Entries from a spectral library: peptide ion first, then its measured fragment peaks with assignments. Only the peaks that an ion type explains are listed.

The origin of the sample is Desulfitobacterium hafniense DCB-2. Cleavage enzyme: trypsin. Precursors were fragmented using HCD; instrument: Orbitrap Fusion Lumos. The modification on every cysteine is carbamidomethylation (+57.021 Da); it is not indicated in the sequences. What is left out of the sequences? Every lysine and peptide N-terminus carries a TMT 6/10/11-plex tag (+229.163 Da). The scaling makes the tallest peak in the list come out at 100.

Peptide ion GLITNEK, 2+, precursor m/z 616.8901
[230.172]=100.00 tag ion
[259.199]=9.56 a1
[287.195]=36.47 b1
[372.285]=35.88 a2
[376.280]=34.67 y1
[400.280]=58.51 b2
[485.370]=14.91 a3
[505.324]=18.21 y2
[513.365]=34.67 b3
[614.413]=14.28 b4
[619.367]=18.02 y3
[720.416]=39.50 y4
[728.457]=16.07 b5
[829.506]=8.89 a6
[833.501]=17.62 y5
[857.501]=14.87 b6
[946.586]=5.58 y6
Posterior probability: 99%

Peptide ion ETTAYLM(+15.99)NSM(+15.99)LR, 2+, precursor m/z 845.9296
[175.121]=43.25 y1
[230.172]=39.24 tag ion
[331.221]=27.97 a1
[359.216]=60.16 b1
[561.313]=50.00 b3
[632.350]=56.92 b4
[767.421]=49.44 a5
[795.417]=100.00 b5
[813.927]=68.23 precursor-CH4SO^2
[908.500]=53.59 b6
Posterior probability: 99%

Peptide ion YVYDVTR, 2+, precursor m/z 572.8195
[136.077]=20.83 imm(Y)
[158.094]=16.85 y1-NH3
[175.121]=64.06 y1
[230.172]=72.85 tag ion
[259.142]=20.90 y2-NH3
[276.169]=8.92 y2
[279.100]=6.87 YD internal
[365.242]=11.05 a1
[375.238]=54.10 y3
[378.169]=12.59 VYD internal
[393.237]=31.69 b1
[492.306]=30.40 b2
[655.370]=10.77 b3
[752.399]=11.32 y6
[770.398]=100.00 b4
[869.467]=10.33 b5
Posterior probability: 99%

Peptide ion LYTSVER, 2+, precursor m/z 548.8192
[102.056]=7.03 imm(E)
[136.077]=17.33 imm(Y)
[158.094]=16.58 y1-NH3
[175.121]=100.00 y1
[230.172]=97.79 tag ion
[287.138]=16.90 y2-NH3
[304.164]=6.13 y2
[315.262]=23.64 a1
[343.257]=39.20 b1
[490.266]=7.99 y4
[506.322]=26.84 b2
[539.813]=7.53 precursor-H2O^2
[589.360]=10.49 b3-H2O
[591.314]=13.83 y5
[607.370]=32.40 b3
[666.408]=11.16 a4
[676.392]=32.82 b4-H2O
[694.403]=74.92 b4
[754.378]=40.91 y6
[765.476]=17.19 a5
[775.460]=11.64 b5-H2O
[793.471]=21.68 b5
[922.513]=17.86 b6
Posterior probability: 99%